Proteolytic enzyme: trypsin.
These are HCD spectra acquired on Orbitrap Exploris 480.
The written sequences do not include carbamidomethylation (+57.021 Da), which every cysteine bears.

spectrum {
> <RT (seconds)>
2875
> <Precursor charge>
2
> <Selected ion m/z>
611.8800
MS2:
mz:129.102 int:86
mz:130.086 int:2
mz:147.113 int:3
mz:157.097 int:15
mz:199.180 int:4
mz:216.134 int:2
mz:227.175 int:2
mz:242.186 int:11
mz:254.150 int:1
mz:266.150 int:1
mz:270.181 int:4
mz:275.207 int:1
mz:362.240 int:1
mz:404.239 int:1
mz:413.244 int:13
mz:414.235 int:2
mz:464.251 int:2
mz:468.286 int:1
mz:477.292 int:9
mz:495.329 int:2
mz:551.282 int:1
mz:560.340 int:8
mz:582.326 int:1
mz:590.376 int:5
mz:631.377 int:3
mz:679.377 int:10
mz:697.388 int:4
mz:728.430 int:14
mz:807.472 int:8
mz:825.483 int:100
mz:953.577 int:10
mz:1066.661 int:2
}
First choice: [Carbamyl]-LIKPPAPTSKK
Estimated confidence: high
Calculated monoisotopic mass: 1221.7445 Da
Precursor error: +0.8 ppm
Bond coverage: 9 of 10
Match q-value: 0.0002
Assignments:
| m/z | ion |
|---|---|
| 147.11 | y1 |
| 275.21 | y2 |
| 362.24 | y3 |
| 560.34 | y5 |
| 631.38 | y6 |
| 728.43 | y7 |
| 825.48 | y8 |
| 413.24 | y8++ |
| 953.58 | y9 |
| 477.29 | y9++ |
| 1066.66 | y10 |
| 157.10 | b1 |
| 270.18 | b2 |
| 495.33 | b4 |
| 130.09 | y1-NH3 |
| 807.47 | y8-H2O |
| 404.24 | y8-H2O++ |
| 468.29 | y9-H2O++ |
| 129.10 | a1 |
| 242.19 | a2 |
| 216.13 | int(SK) |
| 266.15 | int(PPA) |
| 414.24 | int(PTSK) |
| 464.25 | int(PPAPT) |
| 551.28 | int(PPAPTS) |
| 582.33 | int(PAPTSK) |